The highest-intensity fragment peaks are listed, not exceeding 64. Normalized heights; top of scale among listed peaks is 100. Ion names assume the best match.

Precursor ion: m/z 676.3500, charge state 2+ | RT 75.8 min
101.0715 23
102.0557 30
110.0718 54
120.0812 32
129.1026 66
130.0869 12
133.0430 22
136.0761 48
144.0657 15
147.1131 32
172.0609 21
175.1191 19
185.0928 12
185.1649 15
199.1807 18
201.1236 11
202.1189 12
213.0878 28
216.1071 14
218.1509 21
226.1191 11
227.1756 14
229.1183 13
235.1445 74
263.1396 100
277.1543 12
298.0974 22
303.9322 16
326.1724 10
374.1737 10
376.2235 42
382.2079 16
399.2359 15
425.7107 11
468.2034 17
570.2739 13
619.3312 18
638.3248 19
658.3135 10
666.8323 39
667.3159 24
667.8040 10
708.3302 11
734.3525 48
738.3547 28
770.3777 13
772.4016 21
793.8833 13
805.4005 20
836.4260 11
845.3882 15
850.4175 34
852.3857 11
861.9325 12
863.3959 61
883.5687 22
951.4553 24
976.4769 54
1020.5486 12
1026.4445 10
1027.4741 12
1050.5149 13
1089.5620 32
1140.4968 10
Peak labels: b_2 at 263.14; a_2 at 235.14; y_1-H2O at 129.10; y_8 at 863.40; y_9 at 976.48; y_7 at 734.35; Y immonium at 136.08; b_3 at 376.22; y_1 at 147.11; y_10 at 1089.56; E immonium at 102.06; C(cam) immonium at 133.04; y_2 at 218.15; y_8-H2O at 845.39; y_1-NH3 at 130.09; y_2-NH3 at 201.12
First choice: VYLLEN[Deamidated]GAC[Carbamidomethyl]IAK
Estimated confidence: almost certain
Elemental formula: C60H98N14O19S
Precursor error: +0.1 ppm
Share of listed intensity explained: 44%
Observed mass: 1350.685 Da
Order not fixed by the main ion series: V1-Y2, N6-I10

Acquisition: The sample was sourced from Mus musculus. Sample details: genotype: wild type; health: healthy. Protein cleavage by trypsin. The fragmentation method was HCD, and the measurements were made on Q Exactive HF-X.